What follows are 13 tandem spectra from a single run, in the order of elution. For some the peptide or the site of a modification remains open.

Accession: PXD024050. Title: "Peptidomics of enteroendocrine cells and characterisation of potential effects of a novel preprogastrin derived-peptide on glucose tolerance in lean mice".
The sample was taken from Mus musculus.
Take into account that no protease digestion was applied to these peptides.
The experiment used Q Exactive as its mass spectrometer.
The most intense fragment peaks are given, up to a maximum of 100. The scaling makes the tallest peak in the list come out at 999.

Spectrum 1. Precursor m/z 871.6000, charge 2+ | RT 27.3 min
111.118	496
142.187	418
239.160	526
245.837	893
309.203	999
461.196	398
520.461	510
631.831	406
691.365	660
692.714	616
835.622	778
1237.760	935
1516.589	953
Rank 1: LLLLRLLGPRLLRPV
Conf.: 0.60
Alternatives: -
Neutral mass: 1741.185 Da
Labelled peaks: 835.622: b(7)+

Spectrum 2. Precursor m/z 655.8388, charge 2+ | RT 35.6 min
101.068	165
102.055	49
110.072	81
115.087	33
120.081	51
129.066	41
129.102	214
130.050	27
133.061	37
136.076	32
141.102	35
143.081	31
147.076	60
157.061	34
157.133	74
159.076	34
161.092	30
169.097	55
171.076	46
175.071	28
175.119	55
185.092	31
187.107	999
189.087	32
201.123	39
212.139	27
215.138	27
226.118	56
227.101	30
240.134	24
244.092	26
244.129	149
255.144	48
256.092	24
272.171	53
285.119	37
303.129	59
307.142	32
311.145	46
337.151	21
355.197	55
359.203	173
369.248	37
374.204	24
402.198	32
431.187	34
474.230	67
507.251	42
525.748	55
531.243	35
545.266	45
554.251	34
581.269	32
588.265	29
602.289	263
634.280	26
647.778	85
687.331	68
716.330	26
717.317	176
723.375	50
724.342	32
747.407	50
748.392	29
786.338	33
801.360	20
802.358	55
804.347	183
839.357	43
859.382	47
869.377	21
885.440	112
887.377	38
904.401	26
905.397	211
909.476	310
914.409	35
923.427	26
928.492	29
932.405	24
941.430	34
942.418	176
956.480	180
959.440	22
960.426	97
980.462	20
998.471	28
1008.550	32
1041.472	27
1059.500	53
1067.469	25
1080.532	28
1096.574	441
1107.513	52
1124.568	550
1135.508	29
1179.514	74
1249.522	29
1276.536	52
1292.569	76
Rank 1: SSQVPRTEAPAPA
Conf.: 0.99
Alternatives: -
Mods: none; Matched intensity: 40%; Neutral mass: 1309.663 Da; Residues the ladder does not order: P5-E8, P10-A11, P12-A13
Labelled peaks: 187.107: y(2)+; 1124.568: b(11)+; 1096.574: a(11)+; 909.476: y(9)+; 956.480: b(9)+; 885.440: b(8)+; 147.076: a(2)+; 303.129: b(3)+; 169.097: y(2)-H2O+; 355.197: y(4)+; 102.055: imm(E); 285.119: b(3)-H2O+; 157.061: b(2)-H2O+; 402.198: b(4)+; 1008.550: y(10)+; 175.071: b(2)+; 240.134: y(3)-H2O+; 374.204: a(4)+

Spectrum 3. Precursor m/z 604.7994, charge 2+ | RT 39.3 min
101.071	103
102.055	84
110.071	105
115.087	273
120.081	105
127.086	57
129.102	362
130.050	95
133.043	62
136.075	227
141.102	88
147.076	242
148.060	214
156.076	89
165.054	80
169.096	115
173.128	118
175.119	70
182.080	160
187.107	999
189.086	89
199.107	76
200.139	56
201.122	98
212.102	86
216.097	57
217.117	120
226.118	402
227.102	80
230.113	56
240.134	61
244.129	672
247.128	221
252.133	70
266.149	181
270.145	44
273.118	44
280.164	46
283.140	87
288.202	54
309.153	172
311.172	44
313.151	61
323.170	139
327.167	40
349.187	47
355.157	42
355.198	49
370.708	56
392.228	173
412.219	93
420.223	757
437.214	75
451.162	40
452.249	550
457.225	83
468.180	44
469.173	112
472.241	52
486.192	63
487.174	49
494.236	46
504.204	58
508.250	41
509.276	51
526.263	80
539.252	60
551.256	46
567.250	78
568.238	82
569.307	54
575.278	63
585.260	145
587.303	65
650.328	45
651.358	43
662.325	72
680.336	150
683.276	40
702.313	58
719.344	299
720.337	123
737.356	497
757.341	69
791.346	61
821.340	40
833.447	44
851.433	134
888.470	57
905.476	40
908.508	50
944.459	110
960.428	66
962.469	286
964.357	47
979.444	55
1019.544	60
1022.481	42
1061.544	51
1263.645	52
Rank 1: TPNVGGPGGPQVE
Conf.: 0.99
Alternatives: -
Mods: none; Matched intensity: 25%; Neutral mass: 1207.584 Da; Residues the ladder does not order: T1-P2, P7-G8, P10-Q11
Labelled peaks: 737.356: b(9)+; 719.344: b(9)-H2O+; 962.469: b(11)+; 247.128: y(2)+; 148.060: y(1)+; 309.153: internal PGGP; 680.336: b(8)+; 720.337: b(9)-NH3+; 944.459: b(11)-H2O+; 101.071: imm(Q); 130.050: y(1)-H2O+; 412.219: b(4)+; 283.140: internal GPQ; 212.102: internal GGP; 102.055: imm(E); 526.263: b(6)+; 199.107: b(2)+; 437.214: internal PGGPQ; 662.325: b(8)-H2O+; 313.151: b(3)+; 472.241: y(4)+; 1061.544: b(12)+; 311.172: internal PNV; 508.250: b(6)-H2O+

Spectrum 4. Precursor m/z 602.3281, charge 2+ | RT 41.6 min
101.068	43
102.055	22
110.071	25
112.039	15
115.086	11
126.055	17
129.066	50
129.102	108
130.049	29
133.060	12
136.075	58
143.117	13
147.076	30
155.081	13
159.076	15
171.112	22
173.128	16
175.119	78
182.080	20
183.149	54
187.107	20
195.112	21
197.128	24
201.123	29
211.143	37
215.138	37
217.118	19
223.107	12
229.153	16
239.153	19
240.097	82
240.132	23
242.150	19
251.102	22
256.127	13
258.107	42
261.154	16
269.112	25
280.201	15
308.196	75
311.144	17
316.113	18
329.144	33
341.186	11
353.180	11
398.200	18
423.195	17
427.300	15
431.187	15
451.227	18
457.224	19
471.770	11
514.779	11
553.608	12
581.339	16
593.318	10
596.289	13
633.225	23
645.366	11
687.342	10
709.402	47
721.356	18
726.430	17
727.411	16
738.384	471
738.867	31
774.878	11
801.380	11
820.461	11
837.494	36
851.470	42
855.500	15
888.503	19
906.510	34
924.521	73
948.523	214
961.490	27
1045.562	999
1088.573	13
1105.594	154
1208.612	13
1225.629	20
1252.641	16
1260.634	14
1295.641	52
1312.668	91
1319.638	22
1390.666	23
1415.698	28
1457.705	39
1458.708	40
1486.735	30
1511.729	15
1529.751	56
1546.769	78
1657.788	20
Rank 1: SAPPIPSRPGPQ
Conf.: 0.98
Alternatives: -
Mods: none; Matched intensity: 49%; Neutral mass: 1202.642 Da; Residues the ladder does not order: S1-A2, P6-R8, P9-P11
Labelled peaks: 1045.562: y(10)+; 738.384: y(7)+; 948.523: y(9)+; 308.196: internal PPI; 183.149: internal PI-CO; 129.066: y(1)-H2O+; 851.470: y(8)+; 211.143: internal PI; 147.076: y(1)+; 130.049: y(1)-NH3+; 195.112: internal PP; 721.356: y(7)-NH3+; 398.200: y(4)+; 159.076: b(2)+; 155.081: internal PG; 256.127: b(3)+; 353.180: b(4)+; 514.779: y(10)-NH3++; 593.318: precursor-H2O++

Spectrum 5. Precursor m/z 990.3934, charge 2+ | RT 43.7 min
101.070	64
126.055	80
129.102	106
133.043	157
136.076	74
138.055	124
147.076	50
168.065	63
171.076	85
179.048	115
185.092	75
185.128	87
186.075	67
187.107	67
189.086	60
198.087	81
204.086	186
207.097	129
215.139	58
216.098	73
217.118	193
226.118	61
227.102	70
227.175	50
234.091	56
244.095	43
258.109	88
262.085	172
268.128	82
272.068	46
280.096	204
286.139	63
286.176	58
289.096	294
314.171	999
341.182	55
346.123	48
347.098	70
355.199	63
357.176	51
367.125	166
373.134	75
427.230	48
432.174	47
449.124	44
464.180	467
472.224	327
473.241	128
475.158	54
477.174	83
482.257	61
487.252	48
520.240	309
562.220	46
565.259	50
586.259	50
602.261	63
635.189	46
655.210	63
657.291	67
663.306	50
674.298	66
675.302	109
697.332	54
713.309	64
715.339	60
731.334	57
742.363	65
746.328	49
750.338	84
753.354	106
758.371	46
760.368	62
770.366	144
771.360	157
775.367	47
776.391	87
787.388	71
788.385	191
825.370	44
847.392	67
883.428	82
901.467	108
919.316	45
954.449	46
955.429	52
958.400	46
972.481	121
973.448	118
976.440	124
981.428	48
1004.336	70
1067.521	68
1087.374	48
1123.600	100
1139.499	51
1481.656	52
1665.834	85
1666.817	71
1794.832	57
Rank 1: LATSC[+57.0215]SLNEYGEC[+57.0215]QC[+57.0215]TS
Conf.: 0.90
Alternatives: -
Mods: carbamidomethylation on C5, carbamidomethylation on C13 and carbamidomethylation on C15; Matched intensity: 15%; Neutral mass: 1978.772 Da; Residues the ladder does not order: L1-A2, S4-N8, G11-E12, C13-Q14, T16-S17
Labelled peaks: 367.125: y(3)+; 133.043: imm(C(cam)); 207.097: y(2)+; 976.440: b(9)+; 185.128: b(2)+; 477.174: y(4)-H2O+; 136.076: imm(Y); 1004.336: y(8)+; 847.392: b(8)+; 101.070: imm(Q); 355.199: b(4)-H2O+; 655.210: y(5)+; 602.261: b(6)-H2O+; 189.086: y(2)-H2O+; 715.339: b(7)-H2O+; 286.176: b(3)+; 1139.499: b(10)+

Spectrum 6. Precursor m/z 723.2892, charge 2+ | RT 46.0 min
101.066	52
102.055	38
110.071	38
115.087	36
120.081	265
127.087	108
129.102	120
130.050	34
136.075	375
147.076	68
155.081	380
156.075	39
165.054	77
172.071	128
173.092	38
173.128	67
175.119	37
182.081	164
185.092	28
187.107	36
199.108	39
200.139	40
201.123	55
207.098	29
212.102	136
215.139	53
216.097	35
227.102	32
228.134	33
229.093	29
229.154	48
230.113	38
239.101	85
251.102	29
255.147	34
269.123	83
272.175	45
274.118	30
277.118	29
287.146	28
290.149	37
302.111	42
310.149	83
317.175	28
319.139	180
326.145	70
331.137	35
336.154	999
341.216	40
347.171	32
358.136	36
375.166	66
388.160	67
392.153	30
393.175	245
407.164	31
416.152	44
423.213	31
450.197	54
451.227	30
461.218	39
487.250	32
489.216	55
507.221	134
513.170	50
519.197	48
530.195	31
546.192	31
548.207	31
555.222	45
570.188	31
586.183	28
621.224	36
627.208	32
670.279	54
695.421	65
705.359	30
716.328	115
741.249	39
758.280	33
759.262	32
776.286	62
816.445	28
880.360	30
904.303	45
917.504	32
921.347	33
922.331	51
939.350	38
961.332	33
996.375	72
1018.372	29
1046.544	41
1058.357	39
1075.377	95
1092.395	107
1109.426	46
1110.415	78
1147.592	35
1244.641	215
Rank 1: NGFGGDGGNYGGGPGY
Conf.: 0.99
Alternatives: -
Mods: none; Matched intensity: 57%; Neutral mass: 1444.564 Da; Residues the ladder does not order: N1-G2, G4-D6, G7-N9
Labelled peaks: 336.154: y(3)+; 155.081: internal GP; 136.075: imm(Y); 120.081: imm(F); 393.175: y(4)+; 319.139: b(3)+; 182.081: y(1)+; 212.102: internal GGP; 507.221: y(6)+; 172.071: b(2)+; 127.087: internal GP-CO; 1092.395: b(13)-H2O+; 239.101: y(2)+; 269.123: internal GGGP; 1110.415: b(13)+; 996.375: b(11)+; 375.166: y(4)-H2O+; 776.286: b(9)+; 670.279: y(7)+; 450.197: y(5)+; 922.331: b(10)-NH3+; 1109.426: y(13)-H2O+; 416.152: b(5)-NH3+; 302.111: b(3)-NH3+; 939.350: b(10)+; 921.347: b(10)-H2O+; 758.280: b(9)-H2O+; 759.262: b(9)-NH3+; 530.195: b(6)-H2O+; 548.207: b(6)+; 392.153: internal GGNY; 229.093: internal GGN

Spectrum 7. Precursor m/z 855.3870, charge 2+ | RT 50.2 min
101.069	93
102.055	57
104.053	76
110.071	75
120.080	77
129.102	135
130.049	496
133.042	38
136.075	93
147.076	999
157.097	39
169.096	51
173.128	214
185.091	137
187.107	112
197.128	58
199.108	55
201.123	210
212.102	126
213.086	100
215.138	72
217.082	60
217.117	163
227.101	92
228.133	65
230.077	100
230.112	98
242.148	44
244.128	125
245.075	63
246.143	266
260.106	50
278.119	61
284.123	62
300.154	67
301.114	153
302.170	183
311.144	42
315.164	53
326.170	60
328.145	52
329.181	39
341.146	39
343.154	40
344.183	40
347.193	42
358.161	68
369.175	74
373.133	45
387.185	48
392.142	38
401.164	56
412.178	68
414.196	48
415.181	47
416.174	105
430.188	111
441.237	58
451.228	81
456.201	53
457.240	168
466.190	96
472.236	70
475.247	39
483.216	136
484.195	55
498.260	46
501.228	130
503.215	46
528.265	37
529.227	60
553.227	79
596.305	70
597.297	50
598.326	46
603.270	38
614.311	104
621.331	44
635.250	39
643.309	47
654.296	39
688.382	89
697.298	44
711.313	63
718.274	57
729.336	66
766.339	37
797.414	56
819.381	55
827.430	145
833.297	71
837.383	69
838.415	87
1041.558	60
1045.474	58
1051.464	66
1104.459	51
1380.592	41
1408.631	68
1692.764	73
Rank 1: SLNDALDSSNSMQTVQ
Conf.: 0.99
Alternatives: -
Mods: none; Matched intensity: 43%; Neutral mass: 1708.759 Da; Residues the ladder does not order: S1-L2, S8-M12
Labelled peaks: 147.076: y(1)+; 130.049: y(1)-NH3+; 246.143: y(2)+; 173.128: a(2)+; 201.123: b(2)+; 457.240: y(4)-H2O+; 301.114: internal NDA; 483.216: b(5)-H2O+; 501.228: b(5)+; 430.188: b(4)+; 614.311: b(6)+; 101.069: imm(Q); 104.053: imm(M); 596.305: b(6)-H2O+; 412.178: b(4)-H2O+; 300.154: internal DAL; 729.336: b(7)+; 228.133: y(2)-H2O+; 484.195: b(5)-NH3+; 315.164: b(3)+; 387.185: internal ALDS; 414.196: internal LNDA; 415.181: internal DALD; 347.193: y(3)+; 475.247: y(4)+; 329.181: y(3)-H2O+

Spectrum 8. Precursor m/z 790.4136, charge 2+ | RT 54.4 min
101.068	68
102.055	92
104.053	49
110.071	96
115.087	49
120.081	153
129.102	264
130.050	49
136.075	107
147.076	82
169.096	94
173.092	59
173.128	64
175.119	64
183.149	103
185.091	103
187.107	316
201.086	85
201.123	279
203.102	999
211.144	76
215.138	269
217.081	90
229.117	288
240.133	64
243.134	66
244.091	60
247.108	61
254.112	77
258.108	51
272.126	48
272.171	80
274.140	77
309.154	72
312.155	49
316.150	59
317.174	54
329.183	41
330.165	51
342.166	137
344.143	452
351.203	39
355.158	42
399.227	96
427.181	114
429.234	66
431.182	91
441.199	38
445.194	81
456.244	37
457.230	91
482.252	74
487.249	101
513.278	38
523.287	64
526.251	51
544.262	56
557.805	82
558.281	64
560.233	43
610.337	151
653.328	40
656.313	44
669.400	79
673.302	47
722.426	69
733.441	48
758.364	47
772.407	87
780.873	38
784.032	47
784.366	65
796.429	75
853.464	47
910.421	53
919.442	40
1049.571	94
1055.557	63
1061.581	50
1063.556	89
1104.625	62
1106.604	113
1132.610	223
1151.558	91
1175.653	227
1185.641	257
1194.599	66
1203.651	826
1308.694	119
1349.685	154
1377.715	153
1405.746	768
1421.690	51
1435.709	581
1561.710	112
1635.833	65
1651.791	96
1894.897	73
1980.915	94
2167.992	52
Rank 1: SSPPGVMKPLGPSAAPS
Conf.: 0.90
Alternatives: -
Mods: none; Matched intensity: 25%; Neutral mass: 1578.813 Da; Residues the ladder does not order: P4-V6, P9-A14, P16-S17
Labelled peaks: 203.102: y(2)+; 1405.746: y(15)+; 1377.715: b(15)+; 610.337: internal PPGVMK; 1308.694: y(14)+; 185.091: y(2)-H2O+; 147.076: a(2)+; 274.140: y(3)+; 254.112: b(3)-H2O+; 796.429: y(9)+; 1194.599: y(13)-NH3+; 523.287: internal PLGPSA; 240.133: internal AAP; 1055.557: y(11)+; 104.053: imm(M); 272.126: b(3)+; 656.313: b(7)+; 351.203: internal PPGV

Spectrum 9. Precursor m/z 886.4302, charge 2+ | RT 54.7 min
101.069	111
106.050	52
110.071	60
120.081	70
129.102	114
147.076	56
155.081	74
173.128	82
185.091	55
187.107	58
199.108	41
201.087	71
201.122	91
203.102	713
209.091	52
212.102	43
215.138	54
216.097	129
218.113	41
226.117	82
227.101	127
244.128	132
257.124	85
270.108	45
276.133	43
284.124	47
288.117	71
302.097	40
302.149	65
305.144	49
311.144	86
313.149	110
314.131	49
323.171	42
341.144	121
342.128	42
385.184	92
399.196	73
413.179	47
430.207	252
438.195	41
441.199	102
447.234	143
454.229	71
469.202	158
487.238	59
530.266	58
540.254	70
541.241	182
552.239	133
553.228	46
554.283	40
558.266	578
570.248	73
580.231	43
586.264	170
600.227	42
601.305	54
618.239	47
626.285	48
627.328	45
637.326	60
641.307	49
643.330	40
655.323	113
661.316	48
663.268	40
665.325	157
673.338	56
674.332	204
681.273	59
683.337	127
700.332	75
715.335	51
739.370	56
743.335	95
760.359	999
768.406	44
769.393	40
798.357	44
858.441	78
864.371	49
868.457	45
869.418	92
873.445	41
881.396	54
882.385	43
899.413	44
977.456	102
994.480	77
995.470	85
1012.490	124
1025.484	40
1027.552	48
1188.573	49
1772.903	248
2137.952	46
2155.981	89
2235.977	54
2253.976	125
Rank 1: TVEPENQTIPGFQQPS
Conf.: 0.90
Alternatives: -
Mods: none; Matched intensity: 44%; Neutral mass: 1770.846 Da; Residues the ladder does not order: T1-V2, E3-Q7, P10-Q14
Labelled peaks: 760.359: y(7)+; 203.102: y(2)+; 558.266: internal PGFQQ; 430.207: internal PGFQ; 469.202: internal PENQ; 683.337: internal PENQTI; 1012.490: b(9)+; 341.144: internal PEN; 101.069: imm(Q); 313.149: y(3)-H2O+; 743.335: y(7)-NH3+; 201.122: b(2)+; 995.470: b(9)-NH3+; 173.128: a(2)+; 994.480: b(9)-H2O+; 570.248: internal PENQT; 120.081: imm(F); 302.149: internal PGF; 185.091: y(2)-H2O+; 881.396: b(8)-H2O+; 106.050: y(1)+; 314.131: y(3)-NH3+; 899.413: b(8)+; 798.357: b(7)+; 882.385: b(8)-NH3+; 873.445: y(8)+

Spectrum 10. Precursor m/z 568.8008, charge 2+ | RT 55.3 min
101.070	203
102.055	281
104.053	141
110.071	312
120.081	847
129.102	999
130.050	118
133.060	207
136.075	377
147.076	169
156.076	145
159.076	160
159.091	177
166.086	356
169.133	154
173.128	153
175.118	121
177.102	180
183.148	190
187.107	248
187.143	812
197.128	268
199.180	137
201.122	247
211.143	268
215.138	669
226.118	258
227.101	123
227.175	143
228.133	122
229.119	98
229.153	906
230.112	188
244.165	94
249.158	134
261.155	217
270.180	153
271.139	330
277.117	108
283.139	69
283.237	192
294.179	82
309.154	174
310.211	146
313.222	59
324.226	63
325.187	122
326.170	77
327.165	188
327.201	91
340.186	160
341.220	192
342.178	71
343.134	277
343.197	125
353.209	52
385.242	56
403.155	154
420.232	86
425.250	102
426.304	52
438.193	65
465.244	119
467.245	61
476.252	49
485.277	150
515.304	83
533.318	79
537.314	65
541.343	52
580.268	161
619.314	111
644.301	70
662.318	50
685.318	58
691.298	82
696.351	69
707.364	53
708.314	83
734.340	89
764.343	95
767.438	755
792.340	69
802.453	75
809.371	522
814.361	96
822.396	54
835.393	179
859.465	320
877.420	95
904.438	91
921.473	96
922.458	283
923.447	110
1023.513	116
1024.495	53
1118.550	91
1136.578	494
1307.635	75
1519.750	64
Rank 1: LTITQDGNKF
Conf.: 0.99
Alternatives: -
Mods: none; Matched intensity: 27%; Neutral mass: 1135.587 Da; Residues the ladder does not order: T4-Q5, G7-N8
Labelled peaks: 120.081: imm(F); 187.143: a(2)+; 215.138: b(2)+; 809.371: y(7)+; 166.086: y(1)+; 922.458: y(8)+; 197.128: b(2)-H2O+; 101.070: imm(Q); 580.268: y(5)+; 310.211: b(3)-H2O+; 343.197: internal ITQ; 325.187: internal ITQ-H2O; 465.244: y(4)+; 1023.513: y(9)+; 904.438: y(8)-H2O+; 294.179: y(2)+; 691.298: y(6)-NH3+; 792.340: y(7)-NH3+

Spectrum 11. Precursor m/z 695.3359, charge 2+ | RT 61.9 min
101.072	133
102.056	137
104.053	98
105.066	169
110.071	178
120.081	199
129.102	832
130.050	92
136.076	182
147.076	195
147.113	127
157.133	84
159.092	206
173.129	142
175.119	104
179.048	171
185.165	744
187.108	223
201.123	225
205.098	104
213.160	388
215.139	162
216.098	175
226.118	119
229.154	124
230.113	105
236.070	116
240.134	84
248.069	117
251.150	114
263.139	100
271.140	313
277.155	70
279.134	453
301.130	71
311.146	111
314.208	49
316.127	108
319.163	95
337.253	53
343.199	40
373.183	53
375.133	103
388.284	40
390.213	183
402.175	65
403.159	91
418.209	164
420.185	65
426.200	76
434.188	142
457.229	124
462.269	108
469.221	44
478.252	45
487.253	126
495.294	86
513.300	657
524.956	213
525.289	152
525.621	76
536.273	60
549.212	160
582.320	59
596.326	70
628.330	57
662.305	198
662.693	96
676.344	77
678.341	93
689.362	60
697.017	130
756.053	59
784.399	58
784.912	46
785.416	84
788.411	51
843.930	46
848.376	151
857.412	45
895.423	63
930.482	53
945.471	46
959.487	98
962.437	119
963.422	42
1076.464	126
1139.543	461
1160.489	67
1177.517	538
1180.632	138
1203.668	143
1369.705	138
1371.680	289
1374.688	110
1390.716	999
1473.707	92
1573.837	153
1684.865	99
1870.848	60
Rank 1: IVTNNWLDDGDK
Conf.: 0.99
Alternatives: -
Mods: none; Matched intensity: 26%; Neutral mass: 1388.657 Da; Residues the ladder does not order: I1-V2, G10-D11
Labelled peaks: 129.102: y(1)-H2O+; 185.165: a(2)+; 1177.517: y(10)+; 213.160: b(2)+; 159.092: imm(W); 662.305: y(6)+; 549.212: y(5)+; 848.376: y(7)+; 434.188: y(4)+; 147.113: y(1)+; 1076.464: y(9)+; 962.437: y(8)+; 319.163: y(3)+; 1160.489: y(10)-NH3+; 314.208: b(3)+

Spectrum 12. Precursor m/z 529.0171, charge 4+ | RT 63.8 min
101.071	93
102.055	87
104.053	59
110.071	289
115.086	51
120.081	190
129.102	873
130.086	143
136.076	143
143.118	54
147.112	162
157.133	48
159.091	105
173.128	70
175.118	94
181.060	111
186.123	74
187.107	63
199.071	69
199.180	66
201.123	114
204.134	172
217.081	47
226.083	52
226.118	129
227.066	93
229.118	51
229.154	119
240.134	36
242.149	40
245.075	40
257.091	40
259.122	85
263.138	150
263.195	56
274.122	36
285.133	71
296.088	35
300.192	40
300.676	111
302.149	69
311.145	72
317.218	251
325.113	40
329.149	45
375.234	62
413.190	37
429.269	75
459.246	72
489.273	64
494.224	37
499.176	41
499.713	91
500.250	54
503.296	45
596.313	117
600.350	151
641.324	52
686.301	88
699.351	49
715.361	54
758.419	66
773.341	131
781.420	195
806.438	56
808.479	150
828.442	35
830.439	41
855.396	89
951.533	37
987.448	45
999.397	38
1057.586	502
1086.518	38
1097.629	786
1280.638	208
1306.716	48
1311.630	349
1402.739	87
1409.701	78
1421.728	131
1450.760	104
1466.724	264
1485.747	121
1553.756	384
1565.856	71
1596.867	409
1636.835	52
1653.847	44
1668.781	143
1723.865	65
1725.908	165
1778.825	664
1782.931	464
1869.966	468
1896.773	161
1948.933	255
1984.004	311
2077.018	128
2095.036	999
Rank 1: QDSGEVREDLRLPEGDLGK
Conf.: 0.99
Alternatives: -
Mods: none; Matched intensity: 39%; Neutral mass: 2112.039 Da; Residues the ladder does not order: Q1-D2, V6-D9, L10-R11, P13-D16
Labelled peaks: 129.102: y(1)-H2O+; 1097.629: y(10)+; 1778.825: b(16)-H2O+; 1869.966: y(17)+; 1782.931: y(16)+; 1596.867: y(14)+; 1948.933: b(18)-H2O+; 317.218: y(3)+; 204.134: y(2)+; 1725.908: y(15)+; 147.112: y(1)+; 130.086: y(1)-NH3+; 101.071: a(1)+; 227.066: b(2)-NH3+; 499.713: b(9)-H2O++; 102.055: imm(E); 186.123: y(2)-H2O+; 187.107: y(2)-NH3+; 715.361: y(7)+; 226.083: b(2)-H2O+; 499.176: b(5)-H2O+; 300.192: y(3)-NH3+; 999.397: b(9)-NH3+; 828.442: y(8)+

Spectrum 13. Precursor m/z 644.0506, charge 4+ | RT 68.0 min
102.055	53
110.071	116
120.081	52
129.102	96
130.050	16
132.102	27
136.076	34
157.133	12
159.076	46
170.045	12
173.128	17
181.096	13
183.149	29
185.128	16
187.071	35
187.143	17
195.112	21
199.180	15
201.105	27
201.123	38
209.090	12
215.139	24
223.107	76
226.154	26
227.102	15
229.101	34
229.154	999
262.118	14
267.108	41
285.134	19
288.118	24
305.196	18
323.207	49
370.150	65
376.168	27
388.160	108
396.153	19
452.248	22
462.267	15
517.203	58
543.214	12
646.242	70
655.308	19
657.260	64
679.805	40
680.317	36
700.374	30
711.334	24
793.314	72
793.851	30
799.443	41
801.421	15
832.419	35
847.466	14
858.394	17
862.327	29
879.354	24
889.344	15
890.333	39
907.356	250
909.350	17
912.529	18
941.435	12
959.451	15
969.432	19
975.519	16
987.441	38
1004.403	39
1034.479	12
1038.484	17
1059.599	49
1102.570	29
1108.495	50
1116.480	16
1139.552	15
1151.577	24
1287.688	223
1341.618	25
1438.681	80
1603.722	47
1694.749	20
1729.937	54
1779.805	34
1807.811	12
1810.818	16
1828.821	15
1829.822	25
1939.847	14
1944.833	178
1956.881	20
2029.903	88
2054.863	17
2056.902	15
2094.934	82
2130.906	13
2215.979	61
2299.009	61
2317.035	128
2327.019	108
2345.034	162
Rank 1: SYHEEFNPPKEPMKDDITGEPL
Conf.: 0.99
Alternatives: -
Mods: none; Matched intensity: 65%; Neutral mass: 2572.173 Da; Residues the ladder does not order: S1-H3, P9-E11, P12-M13, K14-D15, I17-G19
Labelled peaks: 229.154: y(2)+; 907.356: b(7)+; 1944.833: b(16)+; 2345.034: b(20)+; 2317.035: a(20)+; 110.071: imm(H); 2327.019: b(20)-H2O+; 388.160: b(3)+; 223.107: a(2)+; 793.314: b(6)+; 646.242: b(5)+; 370.150: b(3)-H2O+; 2215.979: b(19)+; 517.203: b(4)+; 102.055: imm(E); 120.081: imm(F); 1108.495: b(19)++; 323.207: internal PPK; 159.076: internal TG; 267.108: internal HE; 679.805: b(11)++; 1004.403: b(8)+; 890.333: b(7)-NH3+; 187.071: internal GE; 229.101: internal PM; 136.076: imm(Y); 793.851: b(13)++; 132.102: y(1)+; 201.105: internal PM-CO; 226.154: internal PK; 1829.822: b(15)+; 288.118: internal TGE; 215.139: internal IT; 452.248: internal PPKE; 195.112: internal PP; 396.153: internal HEE; 187.143: internal IT-CO; 858.394: precursor+++; 227.102: internal EP; 889.344: b(7)-H2O+; 262.118: internal FN; 209.090: internal EP-H2O; 543.214: internal HEEF